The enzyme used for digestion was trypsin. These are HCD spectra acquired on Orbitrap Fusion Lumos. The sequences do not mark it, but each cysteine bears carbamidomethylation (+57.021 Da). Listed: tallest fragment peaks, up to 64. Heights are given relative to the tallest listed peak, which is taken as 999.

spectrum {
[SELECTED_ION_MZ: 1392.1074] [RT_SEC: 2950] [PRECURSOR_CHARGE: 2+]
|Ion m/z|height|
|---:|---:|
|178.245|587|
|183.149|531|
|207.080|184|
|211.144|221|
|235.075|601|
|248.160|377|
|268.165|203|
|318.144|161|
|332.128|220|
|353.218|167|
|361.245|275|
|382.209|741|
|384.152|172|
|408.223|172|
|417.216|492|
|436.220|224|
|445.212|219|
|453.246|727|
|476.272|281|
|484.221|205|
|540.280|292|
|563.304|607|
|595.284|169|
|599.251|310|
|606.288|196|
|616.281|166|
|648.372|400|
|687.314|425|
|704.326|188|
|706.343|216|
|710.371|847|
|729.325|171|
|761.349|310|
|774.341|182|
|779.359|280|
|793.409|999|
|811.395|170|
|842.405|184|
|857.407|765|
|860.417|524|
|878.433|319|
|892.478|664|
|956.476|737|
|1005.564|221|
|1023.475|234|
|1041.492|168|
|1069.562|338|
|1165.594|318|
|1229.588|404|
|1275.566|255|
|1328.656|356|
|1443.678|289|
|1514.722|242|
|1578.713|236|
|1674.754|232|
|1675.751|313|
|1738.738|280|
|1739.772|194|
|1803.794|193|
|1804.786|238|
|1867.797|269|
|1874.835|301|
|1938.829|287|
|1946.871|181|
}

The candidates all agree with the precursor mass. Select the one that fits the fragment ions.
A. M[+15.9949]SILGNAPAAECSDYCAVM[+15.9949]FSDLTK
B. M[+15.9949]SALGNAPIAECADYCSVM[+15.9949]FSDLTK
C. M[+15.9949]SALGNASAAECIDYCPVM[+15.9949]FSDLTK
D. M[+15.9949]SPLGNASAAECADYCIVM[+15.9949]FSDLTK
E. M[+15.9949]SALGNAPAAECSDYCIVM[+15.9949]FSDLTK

D - M[+15.9949]SPLGNASAAECADYCIVM[+15.9949]FSDLTK. b and y ions that find a matching peak: 8 for A, 8 for B, 8 for C, 19 for D and 10 for E.

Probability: 0.99
Marked peaks: y2 at 248.160, y3 at 361.245, y4 at 476.272, y5 at 563.304, y6 at 710.371, y7 at 857.407, y8 at 956.476, y9 at 1069.562, y10 at 1229.588, y13 at 1578.713, y14 at 1738.738, y15 at 1867.797, y16 at 1938.829, b2 at 235.075, b3 at 332.128, b4 at 445.212, b6 at 616.281, b7 at 687.314, b8 at 774.341, y7-CH4SO at 793.409, y8-CH4SO at 892.478, y9-CH4SO at 1005.564, y10-CH4SO at 1165.594, y11-CH4SO at 1328.656, y12-CH4SO at 1443.678, y13-CH4SO at 1514.722, y14-CH4SO at 1674.754, y15-CH4SO at 1803.794, y16-CH4SO at 1874.835, b5-H2O at 484.221, b6-NH3 at 599.251, a2 at 207.080, a4 at 417.216, int. PLG at 268.165, int. PLGN at 382.209, int. PLGNA at 453.246, int. PLGNAS at 540.280, y14-CH4SO M+1 at 1675.751, y15-CH4SO M+1 at 1804.786